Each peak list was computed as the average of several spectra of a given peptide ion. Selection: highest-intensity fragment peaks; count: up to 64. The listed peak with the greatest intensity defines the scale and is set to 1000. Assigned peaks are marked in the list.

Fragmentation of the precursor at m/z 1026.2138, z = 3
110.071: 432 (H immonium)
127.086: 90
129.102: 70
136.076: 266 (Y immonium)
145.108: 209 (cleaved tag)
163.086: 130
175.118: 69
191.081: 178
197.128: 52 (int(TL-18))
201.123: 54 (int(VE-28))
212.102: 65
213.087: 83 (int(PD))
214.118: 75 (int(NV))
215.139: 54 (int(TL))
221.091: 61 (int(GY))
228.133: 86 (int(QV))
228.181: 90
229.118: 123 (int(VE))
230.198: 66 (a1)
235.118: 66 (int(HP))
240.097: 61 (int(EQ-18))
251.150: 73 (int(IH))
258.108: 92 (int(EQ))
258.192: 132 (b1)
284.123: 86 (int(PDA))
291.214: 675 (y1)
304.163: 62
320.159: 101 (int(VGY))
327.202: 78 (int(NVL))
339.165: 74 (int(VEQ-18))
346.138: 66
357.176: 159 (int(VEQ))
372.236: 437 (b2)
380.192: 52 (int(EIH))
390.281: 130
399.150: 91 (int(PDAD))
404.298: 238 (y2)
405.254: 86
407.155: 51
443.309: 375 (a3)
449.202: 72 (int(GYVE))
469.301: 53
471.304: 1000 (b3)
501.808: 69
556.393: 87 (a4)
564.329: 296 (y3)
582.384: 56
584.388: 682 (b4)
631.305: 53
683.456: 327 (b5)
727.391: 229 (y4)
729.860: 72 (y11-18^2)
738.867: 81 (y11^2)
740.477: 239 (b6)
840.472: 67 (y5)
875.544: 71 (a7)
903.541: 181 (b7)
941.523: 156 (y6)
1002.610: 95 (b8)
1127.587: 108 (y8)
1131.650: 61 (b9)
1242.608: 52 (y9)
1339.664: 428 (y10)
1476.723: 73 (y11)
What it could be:
1. [iTRAQ4plex]-LNVLVGYVEQVEIHPDADTLYC[Carbamidomethyl]LK[iTRAQ4plex] (confident)
Modified residues: an iTRAQ 4-plex tag on the N-terminus, carbamidomethylation on C22 and an iTRAQ 4-plex tag on K24 | Formula: C134[13C]6H222N32[15N]2O41S | Residues the ladder does not order: Q10-I13, A17-D18

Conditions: Origin (species): Plasmodium falciparum. The experiment used HCD for fragmentation.